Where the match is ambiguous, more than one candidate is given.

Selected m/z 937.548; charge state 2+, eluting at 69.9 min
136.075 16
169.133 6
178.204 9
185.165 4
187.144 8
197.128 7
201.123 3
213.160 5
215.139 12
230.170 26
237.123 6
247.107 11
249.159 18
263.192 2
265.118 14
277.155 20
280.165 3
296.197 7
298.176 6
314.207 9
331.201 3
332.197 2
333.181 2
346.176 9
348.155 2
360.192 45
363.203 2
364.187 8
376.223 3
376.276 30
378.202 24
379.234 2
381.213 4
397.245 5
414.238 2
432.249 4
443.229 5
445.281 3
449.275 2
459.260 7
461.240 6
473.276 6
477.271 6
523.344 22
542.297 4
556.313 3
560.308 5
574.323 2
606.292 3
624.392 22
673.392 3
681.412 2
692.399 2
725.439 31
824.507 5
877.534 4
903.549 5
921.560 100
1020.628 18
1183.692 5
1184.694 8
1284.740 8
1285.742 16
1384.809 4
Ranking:
  LYTLVTYVPVTTFK(+229.16)	99%
Intensity explained: 84%; Cleavages seen: 11 of 13; Organism: Mus musculus; Precursor neutral mass: 1873.081 Da; Order not shown by the fragments: L1-Y2, L4-V5
Ion assignments:
136.075 16 immonium Y
169.133 6 int. VP-CO
178.204 9 ?
185.165 4 int. LV-CO
187.144 8 int. TL-CO
197.128 7 int. VP
201.123 3 int. VT
213.160 5 int. LV
215.139 12 int. TL
230.170 26 intact tag
237.123 6 int. YT-CO
247.107 11 int. YT-H2O
249.159 18 a2
263.192 2 ?
265.118 14 int. YT
277.155 20 b2
280.165 3 int. PVT-H2O
296.197 7 int. VPV
298.176 6 int. PVT
314.207 9 int. TLV
331.201 3 ?
332.197 2 ?
333.181 2 ?
346.176 9 int. VTY-H2O
348.155 2 ?
360.192 45 b3-H2O
363.203 2 ?
364.187 8 int. VTY
376.223 3 ?
376.276 30 y1
378.202 24 b3
379.234 2 ?
381.213 4 ?
397.245 5 int. VPVT
414.238 2 ?
432.249 4 ?
443.229 5 ?
445.281 3 ?
449.275 2 ?
459.260 7 int. YVPV
461.240 6 int. TYVP
473.276 6 b4-H2O
477.271 6 int. YTLV
523.344 22 y2
542.297 4 ?
556.313 3 ?
560.308 5 ?
574.323 2 ?
606.292 3 ?
624.392 22 y3
673.392 3 b6-H2O
681.412 2 ?
692.399 2 ?
725.439 31 y4
824.507 5 y5
877.534 4 ?
903.549 5 y6-H2O
921.560 100 y6
1020.628 18 y7
1183.692 5 y8
1184.694 8 ?
1284.740 8 y9
1285.742 16 ?
1384.809 4 ?

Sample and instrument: Sample from Mus musculus. Recorded for this sample: run type: fraction series; material: liver; genotype: Hlcs floxed; time: 24 h fasted; tmt mix: eGFP-injected control and iCre-injected Hlcs liver knockout; fraction: 24. Digestion was done with trypsin. Acquisition details: instrument Orbitrap Fusion Lumos, fragmentation HCD.